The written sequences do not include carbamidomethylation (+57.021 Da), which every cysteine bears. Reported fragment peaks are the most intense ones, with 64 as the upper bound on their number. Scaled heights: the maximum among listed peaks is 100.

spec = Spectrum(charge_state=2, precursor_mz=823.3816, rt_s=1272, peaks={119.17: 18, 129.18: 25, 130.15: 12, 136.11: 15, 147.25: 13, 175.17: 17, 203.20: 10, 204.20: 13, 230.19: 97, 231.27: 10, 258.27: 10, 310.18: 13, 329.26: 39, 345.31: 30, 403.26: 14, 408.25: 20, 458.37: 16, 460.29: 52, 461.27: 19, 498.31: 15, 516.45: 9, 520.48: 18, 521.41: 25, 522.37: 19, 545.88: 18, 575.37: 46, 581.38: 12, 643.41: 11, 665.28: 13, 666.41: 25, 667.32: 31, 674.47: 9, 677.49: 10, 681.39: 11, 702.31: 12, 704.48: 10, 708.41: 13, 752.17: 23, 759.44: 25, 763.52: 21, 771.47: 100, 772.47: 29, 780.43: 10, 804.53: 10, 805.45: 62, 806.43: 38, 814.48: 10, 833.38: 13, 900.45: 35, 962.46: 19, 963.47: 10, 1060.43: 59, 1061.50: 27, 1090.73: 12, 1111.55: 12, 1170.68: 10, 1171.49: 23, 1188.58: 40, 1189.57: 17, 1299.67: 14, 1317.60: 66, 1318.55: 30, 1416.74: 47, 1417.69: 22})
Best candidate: TQVEQCEPVN(deam)DAVR
Estimated confidence: high, 98%
PTMs: deamidation on N10; Theoretical neutral mass: 1644.7413 Da; Precursor mass error: +4.4 ppm; Explained intensity: 53%; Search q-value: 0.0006; Source protein: Glycogen [starch] synthase, liver (GYS2, P54840); Position in protein: 76-89; Organism: Homo sapiens; Precursor neutral mass: 1644.749 Da
Marked peaks:
ion	m/z
y1	175.17
y3	345.31
y4	460.29
y5	575.37
y6	674.47
y7	771.47
y8	900.45
y9	1060.43
y10	1188.58
y11	1317.60
y12	1416.74
b2	230.19
b3	329.26
b4	458.37
y11-H2O	1299.67
prec-H2O 2+	814.48
y4 isotope	461.27
y7 isotope	772.47
y9 isotope	1061.50
y10 isotope	1189.57
y11 isotope	1318.55
y12 isotope	1417.69

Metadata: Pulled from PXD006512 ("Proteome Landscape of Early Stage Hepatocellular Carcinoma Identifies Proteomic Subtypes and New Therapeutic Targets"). The analysed material came from Homo sapiens. Digestion enzyme: trypsin. Precursors were fragmented using HCD; instrument: Orbitrap Fusion. MS2 resolution: low (0.5 m/z tolerance).